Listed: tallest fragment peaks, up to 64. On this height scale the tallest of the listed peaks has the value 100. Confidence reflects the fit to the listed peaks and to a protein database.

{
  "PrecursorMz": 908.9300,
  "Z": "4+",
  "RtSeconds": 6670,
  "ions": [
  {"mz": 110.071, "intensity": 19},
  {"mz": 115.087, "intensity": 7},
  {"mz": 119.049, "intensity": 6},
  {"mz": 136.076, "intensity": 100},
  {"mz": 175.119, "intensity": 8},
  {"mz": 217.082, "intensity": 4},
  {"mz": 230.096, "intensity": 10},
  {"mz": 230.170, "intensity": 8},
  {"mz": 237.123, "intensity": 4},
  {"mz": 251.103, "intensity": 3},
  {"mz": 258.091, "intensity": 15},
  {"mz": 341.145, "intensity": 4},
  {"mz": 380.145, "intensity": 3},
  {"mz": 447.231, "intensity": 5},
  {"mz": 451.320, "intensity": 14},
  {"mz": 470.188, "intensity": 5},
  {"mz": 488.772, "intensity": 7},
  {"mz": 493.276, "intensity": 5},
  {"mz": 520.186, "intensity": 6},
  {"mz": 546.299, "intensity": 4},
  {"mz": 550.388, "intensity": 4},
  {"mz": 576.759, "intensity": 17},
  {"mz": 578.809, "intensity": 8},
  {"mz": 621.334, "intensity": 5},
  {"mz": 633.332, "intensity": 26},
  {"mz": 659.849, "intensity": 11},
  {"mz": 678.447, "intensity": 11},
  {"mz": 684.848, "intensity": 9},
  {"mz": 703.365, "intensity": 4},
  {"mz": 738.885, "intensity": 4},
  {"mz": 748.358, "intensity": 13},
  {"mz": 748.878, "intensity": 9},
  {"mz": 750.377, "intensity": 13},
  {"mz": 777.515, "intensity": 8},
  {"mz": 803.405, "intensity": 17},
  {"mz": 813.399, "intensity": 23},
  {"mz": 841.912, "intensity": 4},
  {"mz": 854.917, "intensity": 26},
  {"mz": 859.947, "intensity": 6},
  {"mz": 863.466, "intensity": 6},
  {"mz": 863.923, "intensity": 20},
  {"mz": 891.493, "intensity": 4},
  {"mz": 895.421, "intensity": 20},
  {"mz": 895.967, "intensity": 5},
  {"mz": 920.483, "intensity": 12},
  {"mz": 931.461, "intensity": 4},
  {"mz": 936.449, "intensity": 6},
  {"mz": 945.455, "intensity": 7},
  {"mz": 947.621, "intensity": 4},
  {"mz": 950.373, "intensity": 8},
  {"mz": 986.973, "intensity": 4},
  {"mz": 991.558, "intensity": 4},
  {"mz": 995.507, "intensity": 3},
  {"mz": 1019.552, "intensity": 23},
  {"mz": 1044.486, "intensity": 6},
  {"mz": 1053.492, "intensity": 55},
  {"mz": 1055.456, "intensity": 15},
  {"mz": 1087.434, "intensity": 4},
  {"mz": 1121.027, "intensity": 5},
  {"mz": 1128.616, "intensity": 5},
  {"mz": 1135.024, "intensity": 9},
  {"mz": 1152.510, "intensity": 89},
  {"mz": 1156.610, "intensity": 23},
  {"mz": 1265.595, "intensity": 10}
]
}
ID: (tmtpro)-GMQELGVHPDQETYTDYVIPC(cam)FDSVNSAR
ID confidence: 99%
Modified residues: a TMTpro tag on the N-terminus and carbamidomethylation on C21; Chemical formula: C151[13C]7H239N39[15N]2O53S2; Theoretical neutral mass: 3631.6884 Da; Error: +0.7 ppm; Cleavages seen: 23 of 28; Source protein: Leucine-rich PPR motif-containing protein, mitochondrial (LRPPRC, P42704); Residues: 464-492; Measured neutral mass: 3631.691 Da
Annotated peaks:
m/z 110.071: immonium H
m/z 136.076: immonium Y
m/z 175.119: y1
m/z 217.082: int TD
m/z 230.096: int PC(cam)-CO
m/z 258.091: int PC(cam)
m/z 341.145: int PDQ
m/z 380.145: int YTD
m/z 447.231: y4
m/z 470.188: int PDQE
m/z 493.276: b2
m/z 520.186: int PC(cam)FD
m/z 546.299: y5
m/z 576.759: y10²⁺
m/z 578.809: b8²⁺
m/z 621.334: b3
m/z 633.332: y6
m/z 684.848: b10²⁺
m/z 748.358: y7
m/z 748.878: b11²⁺
m/z 750.377: b4
m/z 813.399: b12²⁺
m/z 854.917: b13-H2O²⁺
m/z 863.466: b5
m/z 863.923: b13²⁺
m/z 895.421: y8
m/z 920.483: b6
m/z 936.449: b14-H2O²⁺
m/z 945.455: b14²⁺
m/z 986.973: b15-H2O²⁺
m/z 991.558: a7
m/z 1019.552: b7
m/z 1044.486: b16-H2O²⁺
m/z 1053.492: b16²⁺
m/z 1055.456: y9
m/z 1128.616: a8
m/z 1135.024: b17²⁺
m/z 1152.510: y10
m/z 1156.610: b8
m/z 1265.595: y11

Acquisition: Organism of origin: Homo sapiens. Proteins were cut into peptides with trypsin. Which instrument and fragmentation? Orbitrap Exploris 480 and HCD.